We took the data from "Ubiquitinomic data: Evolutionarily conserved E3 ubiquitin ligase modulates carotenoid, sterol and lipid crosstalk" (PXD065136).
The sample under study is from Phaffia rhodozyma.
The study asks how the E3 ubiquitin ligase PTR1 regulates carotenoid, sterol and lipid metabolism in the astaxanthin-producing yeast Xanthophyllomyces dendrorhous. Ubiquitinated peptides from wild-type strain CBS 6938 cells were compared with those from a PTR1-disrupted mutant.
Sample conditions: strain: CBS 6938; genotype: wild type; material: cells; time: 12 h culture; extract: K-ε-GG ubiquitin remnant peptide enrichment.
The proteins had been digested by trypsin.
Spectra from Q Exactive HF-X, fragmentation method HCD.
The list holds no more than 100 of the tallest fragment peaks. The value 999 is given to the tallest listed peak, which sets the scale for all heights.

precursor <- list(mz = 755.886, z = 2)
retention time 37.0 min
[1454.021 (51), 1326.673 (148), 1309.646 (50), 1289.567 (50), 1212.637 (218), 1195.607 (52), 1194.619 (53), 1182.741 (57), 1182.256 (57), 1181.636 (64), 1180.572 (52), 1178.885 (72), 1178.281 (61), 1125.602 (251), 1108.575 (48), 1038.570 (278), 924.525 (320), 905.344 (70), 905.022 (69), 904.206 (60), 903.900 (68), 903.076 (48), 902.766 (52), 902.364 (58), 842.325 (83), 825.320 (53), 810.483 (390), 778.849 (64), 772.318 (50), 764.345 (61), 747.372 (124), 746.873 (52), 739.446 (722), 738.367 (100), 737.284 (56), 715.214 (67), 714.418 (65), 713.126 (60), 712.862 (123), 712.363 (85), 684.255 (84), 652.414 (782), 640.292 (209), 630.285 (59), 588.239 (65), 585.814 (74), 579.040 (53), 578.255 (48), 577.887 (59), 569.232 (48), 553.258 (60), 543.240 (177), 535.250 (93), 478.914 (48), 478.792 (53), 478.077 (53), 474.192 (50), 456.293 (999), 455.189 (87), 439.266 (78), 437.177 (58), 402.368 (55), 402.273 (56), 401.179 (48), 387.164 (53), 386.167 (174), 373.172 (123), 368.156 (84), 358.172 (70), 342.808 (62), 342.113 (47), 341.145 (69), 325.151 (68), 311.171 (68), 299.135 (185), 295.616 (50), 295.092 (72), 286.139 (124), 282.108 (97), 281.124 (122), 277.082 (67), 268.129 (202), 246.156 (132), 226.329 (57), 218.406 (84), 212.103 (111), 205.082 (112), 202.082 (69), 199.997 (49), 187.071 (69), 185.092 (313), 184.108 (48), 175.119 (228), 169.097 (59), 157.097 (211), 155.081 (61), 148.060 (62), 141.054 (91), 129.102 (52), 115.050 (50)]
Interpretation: SPNSSNNASPVPLAR
Assignment confidence: firm
Modifications: none; Formula: C62H103N21O23; Explained intensity: 61%; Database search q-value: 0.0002; From protein: FOG: RRM domain (A0A0F7STR0); Position in protein: 336-350; Precursor neutral mass: 1509.757 Da
Fragment ions:
157.097 → a2+
175.119 → y1+
184.108 → PN-CO internal
185.092 → b2+
202.082 → NS internal
212.103 → PN internal
246.156 → y2+
281.124 → b3-H2O+
282.108 → b3-NH3+
299.135 → b3+
358.172 → a4+
368.156 → b4-H2O+
386.167 → b4+
387.164 → SNNA internal
439.266 → y4-NH3+
455.189 → b5-H2O+
456.293 → y4+
569.232 → b6-H2O+
652.414 → y6+
684.255 → b7-NH3+
712.363 → y14++
712.862 → y14++ 13C
739.446 → y7+
746.873 → precursor-H2O++
747.372 → precursor-NH3++
772.318 → b8+
810.483 → y8+
842.325 → b9-NH3+
924.525 → y9+
1038.570 → y10+
1108.575 → y11-NH3+
1125.602 → y11+
1194.619 → y12-H2O+
1195.607 → y12-NH3+
1212.637 → y12+
1309.646 → y13-NH3+
1326.673 → y13+